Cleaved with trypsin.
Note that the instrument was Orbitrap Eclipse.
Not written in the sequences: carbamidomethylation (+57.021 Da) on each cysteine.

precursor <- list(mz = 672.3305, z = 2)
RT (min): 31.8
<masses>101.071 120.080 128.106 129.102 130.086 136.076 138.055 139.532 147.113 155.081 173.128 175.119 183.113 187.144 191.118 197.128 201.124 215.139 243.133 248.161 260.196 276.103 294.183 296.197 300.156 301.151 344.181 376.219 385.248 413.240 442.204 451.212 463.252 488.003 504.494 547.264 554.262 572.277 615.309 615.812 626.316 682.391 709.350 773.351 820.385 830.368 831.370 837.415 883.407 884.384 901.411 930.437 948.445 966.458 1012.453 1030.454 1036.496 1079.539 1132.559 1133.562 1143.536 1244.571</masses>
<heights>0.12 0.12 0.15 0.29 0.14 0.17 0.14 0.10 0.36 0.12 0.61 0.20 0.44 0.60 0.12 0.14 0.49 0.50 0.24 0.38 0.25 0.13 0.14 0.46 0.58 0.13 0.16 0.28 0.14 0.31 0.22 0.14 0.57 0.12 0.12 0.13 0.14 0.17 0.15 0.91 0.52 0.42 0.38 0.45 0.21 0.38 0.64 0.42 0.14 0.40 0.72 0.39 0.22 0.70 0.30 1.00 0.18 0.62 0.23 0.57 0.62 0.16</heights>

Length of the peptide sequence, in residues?
It has 12 residues.

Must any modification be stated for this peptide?
Yes. Mods: oxidation on M6.

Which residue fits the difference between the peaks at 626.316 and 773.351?
Here the gap is 147.035, a match for methionine (M) with oxidation with its residue mass of 147.035.

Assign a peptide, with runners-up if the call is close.
VTLEQM(ox)YSGATK (0.99)

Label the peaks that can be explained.
1030.454 y9
901.411 y8
966.458 y9-CH4SO
1079.539 y10-CH4SO
1143.536 y10
173.128 a2
187.144 internal TL-CO
463.252 y5
626.316 y6
215.139 internal TL
201.124 b2
296.197 b3-H2O
773.351 y7
183.113 b2-H2O
837.415 y8-CH4SO
884.384 y8-NH3
248.161 y2
709.350 y7-CH4SO
147.113 y1
129.102 y1-H2O
376.219 y4
243.133 internal LE
442.204 y8-H2O++
136.076 Imm-Y
572.277 y10++
344.181 internal TLE
451.212 y8++
883.407 y8-H2O
130.086 y1-NH3
197.128 internal TL-H2O
276.103 internal QM(ox)
101.071 Imm-Q

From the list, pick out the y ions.
y1, y2, y4, y5, y6, y7, y8, y9 and y10.